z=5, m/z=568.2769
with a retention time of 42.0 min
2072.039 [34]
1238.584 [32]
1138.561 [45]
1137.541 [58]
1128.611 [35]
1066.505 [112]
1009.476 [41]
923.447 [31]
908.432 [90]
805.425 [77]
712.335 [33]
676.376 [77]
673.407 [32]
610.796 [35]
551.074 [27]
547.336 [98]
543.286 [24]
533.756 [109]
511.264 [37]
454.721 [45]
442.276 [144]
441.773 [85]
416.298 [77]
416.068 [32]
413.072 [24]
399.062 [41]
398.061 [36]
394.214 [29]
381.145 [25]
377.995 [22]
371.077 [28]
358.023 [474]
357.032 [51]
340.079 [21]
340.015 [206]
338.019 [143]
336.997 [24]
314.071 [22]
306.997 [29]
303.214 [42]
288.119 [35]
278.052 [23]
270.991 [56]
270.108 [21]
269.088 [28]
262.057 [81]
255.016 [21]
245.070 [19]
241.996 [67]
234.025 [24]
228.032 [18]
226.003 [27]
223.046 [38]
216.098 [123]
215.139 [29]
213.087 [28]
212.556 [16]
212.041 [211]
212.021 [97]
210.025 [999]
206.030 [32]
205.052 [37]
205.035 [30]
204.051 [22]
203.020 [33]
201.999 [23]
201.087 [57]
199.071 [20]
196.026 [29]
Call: SQAETGEIKGHYLNATAGTCEEMIKR (0.50); else SQAETGEIKGHYLNATAGTCEEMLKR (0.50)
Neutral mass: 2836.348 Da
Fragment matches (top candidate):
- b(2)-NH3, 199.071
- b(2), 216.098
- b(3)-NH3, 270.108
- int ETG, 288.119
- y(2), 303.214
- y(6)-H2O^2+, 394.214
- y(3), 416.298
- y(7)^2+, 454.721
- y(9)^2+, 533.756
- y(4), 547.336
- y(11)-H2O^2+, 610.796
- y(5), 676.376
- y(13)^2+, 712.335
- y(6), 805.425
- y(7), 908.432
- y(8), 1009.476
- y(9), 1066.505
- y(10), 1137.541
- b(11), 1138.561
- y(11), 1238.584

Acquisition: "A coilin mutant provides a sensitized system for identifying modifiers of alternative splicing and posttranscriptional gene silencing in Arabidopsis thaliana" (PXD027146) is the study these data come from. Organism(s): Arabidopsis thaliana. Experimental condition: strain: Col-0; material: seedlings; time: 2 weeks old. Proteins were digested with trypsin. Instrument used: Q Exactive. Fragmentation used: HCD.